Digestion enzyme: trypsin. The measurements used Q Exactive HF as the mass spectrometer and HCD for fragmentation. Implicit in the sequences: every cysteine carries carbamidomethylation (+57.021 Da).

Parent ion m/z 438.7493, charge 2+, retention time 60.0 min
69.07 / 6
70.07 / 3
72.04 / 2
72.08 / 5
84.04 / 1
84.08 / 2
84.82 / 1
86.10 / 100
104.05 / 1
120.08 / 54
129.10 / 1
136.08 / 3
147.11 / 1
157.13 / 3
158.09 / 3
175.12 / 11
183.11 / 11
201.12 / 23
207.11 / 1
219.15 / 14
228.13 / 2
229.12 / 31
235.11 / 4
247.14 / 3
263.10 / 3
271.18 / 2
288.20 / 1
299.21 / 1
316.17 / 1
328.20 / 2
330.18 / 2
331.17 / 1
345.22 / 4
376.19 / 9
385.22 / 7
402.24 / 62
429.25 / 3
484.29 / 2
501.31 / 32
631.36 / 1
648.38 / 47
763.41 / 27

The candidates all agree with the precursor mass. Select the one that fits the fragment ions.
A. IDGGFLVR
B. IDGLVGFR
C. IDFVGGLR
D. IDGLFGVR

Answer: C
Matched b and y ions per candidate: 4 for A, 4 for B, 9 for C and 4 for D.

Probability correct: 99%
Assignments: imm(V) at 72.08 | imm(L/I) at 86.10 | imm(F) at 120.08 | y_1-NH3+ at 158.09 | y_1+ at 175.12 | a_2+ at 201.12 | internal-FV-CO at 219.15 | internal-GGL at 228.13 | b_2+ at 229.12 | internal-DF-CO at 235.11 | internal-FV at 247.14 | internal-DF at 263.10 | y_2-NH3+ at 271.18 | y_2+ at 288.20 | y_3-NH3+ at 328.20 | y_3+ at 345.22 | b_3+ at 376.19 | y_4-NH3+ at 385.22 | y_4+ at 402.24 | y_5-NH3+ at 484.29 | y_5+ at 501.31 | y_6-NH3+ at 631.36 | y_6+ at 648.38 | y_7+ at 763.41